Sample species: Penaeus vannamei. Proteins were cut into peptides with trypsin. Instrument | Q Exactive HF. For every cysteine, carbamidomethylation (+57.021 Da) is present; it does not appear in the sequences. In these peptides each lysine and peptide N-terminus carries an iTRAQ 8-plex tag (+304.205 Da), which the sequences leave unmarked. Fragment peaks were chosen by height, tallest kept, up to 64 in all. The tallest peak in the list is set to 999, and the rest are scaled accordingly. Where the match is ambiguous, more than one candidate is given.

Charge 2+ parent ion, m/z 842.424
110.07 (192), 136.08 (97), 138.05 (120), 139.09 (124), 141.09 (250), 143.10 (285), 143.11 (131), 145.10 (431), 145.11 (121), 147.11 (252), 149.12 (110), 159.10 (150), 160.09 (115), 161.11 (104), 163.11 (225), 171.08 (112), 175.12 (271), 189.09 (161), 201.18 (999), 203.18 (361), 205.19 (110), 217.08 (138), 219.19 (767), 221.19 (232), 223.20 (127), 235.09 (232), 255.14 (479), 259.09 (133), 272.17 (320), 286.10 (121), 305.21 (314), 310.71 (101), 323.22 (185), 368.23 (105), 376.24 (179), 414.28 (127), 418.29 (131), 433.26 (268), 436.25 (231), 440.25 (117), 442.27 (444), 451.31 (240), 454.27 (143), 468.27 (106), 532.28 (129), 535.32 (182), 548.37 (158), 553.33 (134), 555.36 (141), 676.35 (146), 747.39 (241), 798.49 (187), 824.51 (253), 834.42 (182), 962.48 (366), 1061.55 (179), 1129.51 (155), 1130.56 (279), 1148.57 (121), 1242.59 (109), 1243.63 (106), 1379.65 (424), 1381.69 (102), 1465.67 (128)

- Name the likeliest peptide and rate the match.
  QNEASQVSITSTD
Match confidence: confident, 99%

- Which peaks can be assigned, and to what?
  217.08 [y2-18], 235.09 [y2], 305.21 [cleaved tag], 433.26 [b1], 676.35 [b3], 747.39 [b4], 834.42 [b5], 962.48 [b6], 1061.55 [b7], 1130.56 [b8-18], 1148.57 [b8]

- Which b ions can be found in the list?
  b1, b3, b4, b5, b6, b7 and b8.

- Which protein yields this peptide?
  Chymotrypsin BI (Q00871), residues 105 to 117; the same sequence is also encoded elsewhere (other genes: 2).

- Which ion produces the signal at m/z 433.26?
  The identity of the m/z 433.26 peak is b1: the first residue (Q), charge 1+.

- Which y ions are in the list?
  y2.